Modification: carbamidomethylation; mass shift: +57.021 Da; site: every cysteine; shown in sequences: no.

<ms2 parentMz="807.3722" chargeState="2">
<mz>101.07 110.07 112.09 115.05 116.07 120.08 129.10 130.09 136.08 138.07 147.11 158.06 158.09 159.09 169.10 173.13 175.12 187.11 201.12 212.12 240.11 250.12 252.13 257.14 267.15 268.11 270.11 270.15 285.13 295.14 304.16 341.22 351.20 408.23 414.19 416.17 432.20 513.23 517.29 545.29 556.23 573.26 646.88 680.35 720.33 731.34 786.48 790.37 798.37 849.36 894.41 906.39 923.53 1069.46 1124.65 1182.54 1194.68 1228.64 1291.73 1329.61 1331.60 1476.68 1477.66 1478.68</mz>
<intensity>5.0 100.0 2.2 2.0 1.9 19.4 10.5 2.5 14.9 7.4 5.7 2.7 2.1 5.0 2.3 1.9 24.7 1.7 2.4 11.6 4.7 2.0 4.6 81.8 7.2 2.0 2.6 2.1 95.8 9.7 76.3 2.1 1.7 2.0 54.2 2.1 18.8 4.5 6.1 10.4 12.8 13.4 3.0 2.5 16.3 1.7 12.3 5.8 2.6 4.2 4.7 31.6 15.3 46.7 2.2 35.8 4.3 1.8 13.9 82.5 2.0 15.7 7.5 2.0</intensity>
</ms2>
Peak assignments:
175.12,y1
304.16,y2
573.26,y5
720.33,y6
849.36,y7
906.39,y8
1069.46,y9
1182.54,y10
1329.61,y11
1476.68,y12
285.13,b2
432.20,b3
545.29,b4
894.41,b7
158.09,y1-NH3
556.23,y5-NH3
414.19,b3-H2O
257.14,a2
517.29,a4
798.37,precursor-H2O++
267.15,internal-FF-CO
270.11,internal-PGD
295.14,internal-FF
408.23,internal-FFL
110.07,imm H
112.09,imm R-NH3
120.08,imm F
136.08,imm Y
Call: HFFLYGEFPGDER (0.99)
Formula: C77H100N18O21; Precursor error: -0.7 ppm; Bonds covered: 10 of 12; From protein: DNA repair protein XRCC1 (XRCC1, P18887); Position in protein: 547-559; Taxon: Homo sapiens; Neutral mass: 1612.730 Da; Stretches of unproven order: P9-D11

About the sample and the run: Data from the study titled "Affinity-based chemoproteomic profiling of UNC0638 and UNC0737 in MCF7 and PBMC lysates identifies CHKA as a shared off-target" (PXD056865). Organism of origin: Homo sapiens. Conditions of this sample: strain: MCF7; material: whole cell lysate; extract: affinity pull-down on immobilised UNC0965 (biotinylated UNC0638). Enzyme: trypsin. Instrument = Q Exactive. Charge deconvolution was applied to those fragments whose charge was readable.